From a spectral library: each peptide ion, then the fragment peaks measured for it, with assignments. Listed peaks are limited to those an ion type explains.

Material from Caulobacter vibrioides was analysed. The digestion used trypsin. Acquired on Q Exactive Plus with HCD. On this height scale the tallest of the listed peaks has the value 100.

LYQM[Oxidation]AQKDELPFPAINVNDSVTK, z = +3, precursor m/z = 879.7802
BEGIN PEAKS
217.13;54 <int PF-28>
245.13;11 <int PF>
249.16;24 <a2>
282.18;7 <int PAI>
347.14;7 <int QM[Oxidation]A>
405.21;8 <b3>
579.31;51 <y11^2+>
663.33;14 <y6>
751.35;8 <b6>
762.41;11 <y7>
876.44;42 <y8>
989.53;30 <y9>
1060.55;13 <y10>
1123.51;24 <b9>
1157.61;100 <y11>
1236.59;34 <b10>
1304.68;11 <y12>
1401.73;37 <y13>
END PEAKS
Estimated probability: 99%

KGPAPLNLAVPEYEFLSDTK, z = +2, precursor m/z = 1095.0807
BEGIN PEAKS
227.10;5 <int PE>
230.15;5 <y2-18>
248.16;63 <y2>
325.19;10 <int PLN>
354.21;24 <b4>
363.19;16 <y3>
390.17;9 <int PEY>
438.27;8 <int PLNL>
450.22;35 <y4>
509.31;11 <int PLNLA>
519.21;22 <int PEYE>
563.31;19 <y5>
608.38;5 <int PLNLAV>
661.37;5 <b7-17>
666.28;9 <int PEYEF>
710.37;24 <y6>
740.40;5 <b14^2+>
791.48;11 <b8>
862.51;16 <b9>
961.58;93 <b10>
1086.07;5 <parent-18^2+>
1086.57;26 <parent-17^2+>
1187.67;9 <b12>
1210.57;9 <y10-18>
1228.57;100 <y10>
1327.64;20 <y11>
1398.68;23 <y12>
1479.79;9 <b14>
1480.78;10 <b14 M+1>
1625.82;9 <y14>
1626.84;14 <b15>
1739.94;9 <b16>
1835.94;19 <y16>
1942.02;5 <b18>
END PEAKS
Estimated probability: 99%

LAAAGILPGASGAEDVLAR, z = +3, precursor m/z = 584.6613
BEGIN PEAKS
157.13;45 <a2>
175.12;51 <y1>
185.13;53 <b2>
226.12;100 <int PGA>
242.15;36 <int AGI>
256.17;26 <b3>
356.23;40 <a5>
359.24;38 <y3>
384.22;45 <b5>
458.31;56 <y4>
469.31;43 <a6>
497.31;51 <b6>
571.79;86 <y12^2+>
573.33;51 <y5>
702.38;46 <y6>
773.41;32 <y7>
830.44;47 <y8>
917.47;55 <y9>
END PEAKS
Estimated probability: 99%